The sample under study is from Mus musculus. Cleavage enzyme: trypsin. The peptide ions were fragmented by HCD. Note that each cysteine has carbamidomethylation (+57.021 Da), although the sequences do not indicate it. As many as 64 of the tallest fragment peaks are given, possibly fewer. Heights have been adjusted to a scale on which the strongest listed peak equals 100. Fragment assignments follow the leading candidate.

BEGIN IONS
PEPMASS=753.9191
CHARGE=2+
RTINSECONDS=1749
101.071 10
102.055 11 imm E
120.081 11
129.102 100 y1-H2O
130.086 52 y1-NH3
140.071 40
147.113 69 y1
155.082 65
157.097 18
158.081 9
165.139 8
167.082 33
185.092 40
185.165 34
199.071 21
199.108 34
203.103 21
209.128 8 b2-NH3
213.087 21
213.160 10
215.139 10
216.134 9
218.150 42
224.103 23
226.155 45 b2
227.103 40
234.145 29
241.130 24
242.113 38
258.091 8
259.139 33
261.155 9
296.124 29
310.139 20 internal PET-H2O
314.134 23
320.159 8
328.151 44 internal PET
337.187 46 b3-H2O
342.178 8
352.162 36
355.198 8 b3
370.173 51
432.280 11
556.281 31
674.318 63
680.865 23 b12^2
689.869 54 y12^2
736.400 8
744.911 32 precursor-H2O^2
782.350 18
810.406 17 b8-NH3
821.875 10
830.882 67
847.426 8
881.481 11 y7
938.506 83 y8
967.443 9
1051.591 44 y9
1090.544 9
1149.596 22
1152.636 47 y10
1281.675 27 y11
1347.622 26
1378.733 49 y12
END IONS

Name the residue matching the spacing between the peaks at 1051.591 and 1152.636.
Difference 101.045, in line with threonine (T) (residue mass 101.048).

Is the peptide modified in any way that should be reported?
No reportable modification.

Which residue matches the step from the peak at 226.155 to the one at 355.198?
Gap: 129.043 | Match: glutamate (E) | Residue mass: 129.043

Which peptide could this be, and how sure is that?
KPETLGSNTRLYK [very high]

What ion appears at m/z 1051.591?
The peak at m/z 1051.591 belongs to y9, i.e. the last 9 residues (LGSNTRLYK), charge 1+.

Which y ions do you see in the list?
y1, y7, y8, y9, y10, y11 and y12.